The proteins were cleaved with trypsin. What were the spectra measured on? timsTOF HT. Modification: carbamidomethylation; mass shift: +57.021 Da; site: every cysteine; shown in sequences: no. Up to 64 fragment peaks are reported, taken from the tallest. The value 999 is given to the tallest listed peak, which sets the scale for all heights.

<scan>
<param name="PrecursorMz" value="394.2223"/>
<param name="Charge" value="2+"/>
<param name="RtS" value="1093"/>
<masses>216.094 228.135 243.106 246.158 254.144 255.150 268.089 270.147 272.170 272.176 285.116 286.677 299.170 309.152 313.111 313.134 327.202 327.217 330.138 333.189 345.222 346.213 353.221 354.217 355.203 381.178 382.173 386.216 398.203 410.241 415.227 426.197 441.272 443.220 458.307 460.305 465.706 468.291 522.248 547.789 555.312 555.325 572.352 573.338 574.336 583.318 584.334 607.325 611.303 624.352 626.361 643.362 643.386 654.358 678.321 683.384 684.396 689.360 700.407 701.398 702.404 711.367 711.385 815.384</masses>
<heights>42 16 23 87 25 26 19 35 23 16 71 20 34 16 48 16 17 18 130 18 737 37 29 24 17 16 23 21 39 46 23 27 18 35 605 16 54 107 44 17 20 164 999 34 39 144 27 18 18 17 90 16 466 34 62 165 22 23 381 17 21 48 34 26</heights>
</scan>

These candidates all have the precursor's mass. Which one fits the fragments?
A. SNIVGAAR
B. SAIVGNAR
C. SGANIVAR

C fits best. The number of matched b and y ions is 2 for A, 2 for B and 10 for C.

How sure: very strong
Peaks accounted for:
216.094 → b3
243.106 → int(GAN)
246.158 → y2
286.677 → y5++
299.170 → int(ANI)
313.111 → b4-NH3
327.202 → int(NIV)
330.138 → b4
345.222 → y3
415.227 → a5
426.197 → b5-NH3
441.272 → y4-NH3
443.220 → b5
458.307 → y4
555.325 → y5-NH3
572.352 → y5
626.361 → y6-NH3
643.386 → y6
683.384 → y7-NH3
700.407 → y7